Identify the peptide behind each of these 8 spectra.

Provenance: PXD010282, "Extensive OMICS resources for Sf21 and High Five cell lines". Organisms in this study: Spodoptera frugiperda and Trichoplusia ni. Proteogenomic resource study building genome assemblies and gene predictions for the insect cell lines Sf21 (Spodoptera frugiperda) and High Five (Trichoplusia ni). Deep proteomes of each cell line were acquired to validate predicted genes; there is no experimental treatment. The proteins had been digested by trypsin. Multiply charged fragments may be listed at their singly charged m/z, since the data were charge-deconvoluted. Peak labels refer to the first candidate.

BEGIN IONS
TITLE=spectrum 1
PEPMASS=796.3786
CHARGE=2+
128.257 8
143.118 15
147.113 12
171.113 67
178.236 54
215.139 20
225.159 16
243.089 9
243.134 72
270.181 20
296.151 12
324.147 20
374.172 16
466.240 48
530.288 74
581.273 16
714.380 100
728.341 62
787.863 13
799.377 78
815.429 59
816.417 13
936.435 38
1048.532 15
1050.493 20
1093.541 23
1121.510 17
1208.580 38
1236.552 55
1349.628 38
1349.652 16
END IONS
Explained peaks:
215.14 → a2
243.13 → b2
466.24 → y3
581.27 → y4
728.34 → y5
787.86 → precursor-NH3²⁺
799.38 → y6
936.44 → y7
1050.49 → y8
1121.51 → y9
1236.55 → y10
1349.63 → y11
Best match: LEIDANHAFDQYR, high, 99%
Elemental formula: C70H102N20O23
Residues the ladder does not order: L1-E2, Q11-R13

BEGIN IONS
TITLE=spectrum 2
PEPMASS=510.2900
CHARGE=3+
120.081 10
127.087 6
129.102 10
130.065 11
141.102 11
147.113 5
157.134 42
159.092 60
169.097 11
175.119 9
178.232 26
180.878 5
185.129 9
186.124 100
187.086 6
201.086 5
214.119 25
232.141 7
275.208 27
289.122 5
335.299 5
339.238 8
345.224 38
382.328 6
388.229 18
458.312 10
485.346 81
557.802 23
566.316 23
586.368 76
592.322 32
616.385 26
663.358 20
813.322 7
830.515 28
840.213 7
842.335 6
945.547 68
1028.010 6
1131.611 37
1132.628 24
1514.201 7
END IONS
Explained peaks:
129.10 → y1-H2O
147.11 → y1
157.13 → int. AI-CO
159.09 → imm(W)
185.13 → int. AI
186.12 → a2
214.12 → b2
275.21 → y2
339.24 → int. PIK
485.35 → y4
557.80 → y9-NH3²⁺
566.32 → y9²⁺
616.39 → y5
830.52 → y7
945.55 → y8
Best match: NVAIWDTLMPIKK, high, 99%
Elemental formula: C71H117N17O18S
Residues the ladder does not order: N1-V2, A3-I4, T7-L8, P10-I11

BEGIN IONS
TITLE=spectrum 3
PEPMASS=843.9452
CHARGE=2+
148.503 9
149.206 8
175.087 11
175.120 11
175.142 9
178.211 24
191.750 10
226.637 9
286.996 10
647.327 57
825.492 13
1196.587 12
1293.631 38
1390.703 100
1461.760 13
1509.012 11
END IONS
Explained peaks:
175.12 → y1
647.33 → y12²⁺
1196.59 → y11
1293.63 → y12
1390.70 → y13
1461.76 → y14
Best match: KPAPPPQEAPDVVADR, fairly high, 90%
Elemental formula: C74H119N21O24
Residues the ladder does not order: K1-P2, P6-D15

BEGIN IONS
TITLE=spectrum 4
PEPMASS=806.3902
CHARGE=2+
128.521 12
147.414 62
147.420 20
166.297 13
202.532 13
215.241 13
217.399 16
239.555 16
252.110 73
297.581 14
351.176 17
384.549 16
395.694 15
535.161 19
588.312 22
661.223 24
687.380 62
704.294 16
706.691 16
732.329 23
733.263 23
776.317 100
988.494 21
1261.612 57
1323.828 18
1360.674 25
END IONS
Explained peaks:
252.11 → b2
351.18 → b3
588.31 → y5
687.38 → y6
1261.61 → y12
1360.67 → y13
Best match: HNVASDSVDVPTTNR, fairly high, 90%
Elemental formula: C65H106N22O26
Residues the ladder does not order: H1-N2, A4-D9, P11-R15

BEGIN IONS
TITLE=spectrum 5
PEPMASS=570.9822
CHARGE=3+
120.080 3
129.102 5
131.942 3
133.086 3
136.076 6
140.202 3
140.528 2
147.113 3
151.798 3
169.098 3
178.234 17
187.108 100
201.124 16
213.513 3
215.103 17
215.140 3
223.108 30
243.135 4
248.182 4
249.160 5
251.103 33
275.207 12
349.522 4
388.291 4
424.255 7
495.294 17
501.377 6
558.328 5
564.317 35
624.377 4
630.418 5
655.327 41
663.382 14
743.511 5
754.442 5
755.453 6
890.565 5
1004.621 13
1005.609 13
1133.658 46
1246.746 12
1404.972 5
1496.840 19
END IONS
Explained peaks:
120.08 → imm(F)
129.10 → y1-H2O
136.08 → imm(Y)
147.11 → y1
187.11 → a2
215.10 → b2
215.14 → int. IE-CO
223.11 → int. SY-CO
243.14 → int. IE
251.10 → int. SY
275.21 → y2
388.29 → y3
501.38 → y4
558.33 → y9-H2O²⁺
630.42 → y5
743.51 → y6
890.57 → y7
1004.62 → y8
1133.66 → y9
1246.75 → y10
1496.84 → y12
Best match: DVSYIENFIEIIKK, high, 99%
Elemental formula: C80H127N17O24
Residues the ladder does not order: D1-V2, S3-Y4

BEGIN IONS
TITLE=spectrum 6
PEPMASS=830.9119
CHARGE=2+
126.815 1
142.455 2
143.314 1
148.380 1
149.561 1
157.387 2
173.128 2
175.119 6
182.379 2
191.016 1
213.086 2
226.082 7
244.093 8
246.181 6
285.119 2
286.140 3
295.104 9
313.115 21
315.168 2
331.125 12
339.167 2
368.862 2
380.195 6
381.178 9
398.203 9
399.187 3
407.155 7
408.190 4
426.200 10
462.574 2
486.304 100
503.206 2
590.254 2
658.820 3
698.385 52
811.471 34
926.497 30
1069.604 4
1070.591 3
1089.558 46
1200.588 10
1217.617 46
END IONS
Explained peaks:
175.12 → y1
213.09 → int. PD
226.08 → b2-H2O
244.09 → b2
313.12 → b3-H2O
315.17 → int. NSI
331.13 → b3
407.16 → int. QYD
426.20 → b4-H2O
486.30 → y4
698.39 → y6
811.47 → y7
926.50 → y8
1089.56 → y9
1200.59 → y10-NH3
1217.62 → y10
Best match: ENSIQYDIPDPTIR, high, 99%
Elemental formula: C72H113N19O26
Residues the ladder does not order: E1-N2, P9-D10, P11-I13

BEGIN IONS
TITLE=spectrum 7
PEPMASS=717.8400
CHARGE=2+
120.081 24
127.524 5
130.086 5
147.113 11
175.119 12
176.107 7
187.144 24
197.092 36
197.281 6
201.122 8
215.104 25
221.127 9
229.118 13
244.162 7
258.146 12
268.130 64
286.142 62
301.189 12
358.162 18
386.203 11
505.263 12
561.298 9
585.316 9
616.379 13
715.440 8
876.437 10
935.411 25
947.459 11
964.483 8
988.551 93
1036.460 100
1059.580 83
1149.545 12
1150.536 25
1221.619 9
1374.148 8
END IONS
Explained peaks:
130.09 → y1-NH3
147.11 → y1
197.09 → b2-H2O
215.10 → b2
258.15 → a3
268.13 → b3-H2O
286.14 → b3
386.20 → y3-H2O
505.26 → y4
935.41 → y7
1036.46 → y8
1149.55 → y9
Best match: [Acetyl]-ATAITDEWTEQK, high, 99%
Elemental formula: C62H95N15O24
Residues the ladder does not order: A1-T2, D6-W8, T9-Q11

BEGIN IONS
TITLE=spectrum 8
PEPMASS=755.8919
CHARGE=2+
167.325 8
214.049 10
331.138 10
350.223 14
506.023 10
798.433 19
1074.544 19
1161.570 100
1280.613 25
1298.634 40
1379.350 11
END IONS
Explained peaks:
350.22 → b3
798.43 → y7
1074.54 → y9
1161.57 → y10
1280.61 → y11-H2O
1298.63 → y11
Best match: LVHSFEAHTQSVR, fairly high, 90%
Elemental formula: C66H103N21O20
Residues the ladder does not order: L1-V2, F5-E6, A7-R13